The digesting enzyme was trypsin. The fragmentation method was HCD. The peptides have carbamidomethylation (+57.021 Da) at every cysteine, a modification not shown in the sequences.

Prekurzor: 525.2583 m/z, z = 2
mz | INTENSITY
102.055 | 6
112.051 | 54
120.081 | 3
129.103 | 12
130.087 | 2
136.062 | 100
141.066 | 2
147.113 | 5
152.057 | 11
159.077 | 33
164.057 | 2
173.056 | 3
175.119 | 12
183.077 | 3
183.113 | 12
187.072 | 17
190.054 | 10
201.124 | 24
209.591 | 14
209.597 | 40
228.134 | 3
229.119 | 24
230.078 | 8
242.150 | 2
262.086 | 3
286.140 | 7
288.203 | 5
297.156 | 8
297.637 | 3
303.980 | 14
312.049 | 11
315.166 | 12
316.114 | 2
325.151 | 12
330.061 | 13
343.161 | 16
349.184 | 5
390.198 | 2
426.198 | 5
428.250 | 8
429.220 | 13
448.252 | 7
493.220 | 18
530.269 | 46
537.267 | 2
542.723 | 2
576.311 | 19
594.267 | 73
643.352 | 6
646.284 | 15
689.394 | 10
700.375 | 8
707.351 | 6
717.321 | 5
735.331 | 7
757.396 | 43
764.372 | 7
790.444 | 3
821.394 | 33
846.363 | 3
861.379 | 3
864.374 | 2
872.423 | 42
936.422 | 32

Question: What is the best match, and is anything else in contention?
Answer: IDGGITGNM(+15.99)R - near certain, 99%

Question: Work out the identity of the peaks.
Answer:
175.12	y1
493.22	y4
594.27	y5
297.64	y5²⁺
707.35	y6
764.37	y7
821.39	y8
936.42	y9
229.12	b2
286.14	b3
343.16	b4
429.22	y4-CH4SO
530.27	y5-CH4SO
643.35	y6-CH4SO
700.38	y7-CH4SO
757.40	y8-CH4SO
872.42	y9-CH4SO
325.15	b4-H2O
201.12	a2
315.17	a4
228.13	internal GGI
230.08	internal DGG

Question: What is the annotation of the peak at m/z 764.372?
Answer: The peak at m/z 764.372 is the ion y7, which here means the last 7 residues (GITGNMR), charge 1+.

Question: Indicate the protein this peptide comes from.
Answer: Chromodomain-helicase-DNA-binding protein 4 (Chd4, Q6PDQ2), residues 1089 to 1098.